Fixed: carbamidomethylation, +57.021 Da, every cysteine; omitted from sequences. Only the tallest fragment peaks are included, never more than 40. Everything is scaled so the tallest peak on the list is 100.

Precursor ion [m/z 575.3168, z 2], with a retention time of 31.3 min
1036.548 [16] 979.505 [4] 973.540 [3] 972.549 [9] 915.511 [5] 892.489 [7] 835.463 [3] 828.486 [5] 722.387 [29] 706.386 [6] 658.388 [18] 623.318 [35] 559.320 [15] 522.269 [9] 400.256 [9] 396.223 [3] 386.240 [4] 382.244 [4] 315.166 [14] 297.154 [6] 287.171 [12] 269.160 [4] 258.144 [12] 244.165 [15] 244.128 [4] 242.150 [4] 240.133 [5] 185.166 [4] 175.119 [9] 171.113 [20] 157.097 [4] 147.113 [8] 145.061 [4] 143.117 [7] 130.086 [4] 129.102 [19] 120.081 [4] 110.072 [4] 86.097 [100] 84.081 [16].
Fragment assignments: 175.119 [y1 +R], 522.269 [y4 +TM[+15.9949]V], 623.318 [y5 +T], 722.387 [y6 +V], 835.463 [y7 +L], 892.489 [y8 +G], 1036.548 [y10 +GS], 171.113 [b2 +IG], 258.144 [b3 +S], 315.166 [b4 +G], 559.320 [y5-CH4SO], 658.388 [y6-CH4SO], 972.549 [y10-CH4SO], 240.133 [b3-H2O], 297.154 [b4-H2O], 143.117 [a2], 287.171 [a4], 145.061 [int(GS)], 86.097 [imm. L/I]
Likeliest peptide: IGSGLVTTM[+15.9949]VR (near certain)
Modified residues: oxidation on M9 | Formula: C48H88N14O16S | Calculated mass: 1148.6223 Da | Explained intensity: 71% | Backbone bonds with an ion: 8 of 10 | Observed mass: 1148.619 Da

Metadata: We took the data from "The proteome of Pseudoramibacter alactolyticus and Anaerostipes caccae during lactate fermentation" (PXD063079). The study's record names Anaerostipes caccae and Pseudoramibacter alactolyticus. Conditions of this sample: material: cells; time: mid-exponential phase. Enzymatic digestion was performed using trypsin. Fragmentation: HCD; instrument: Q Exactive.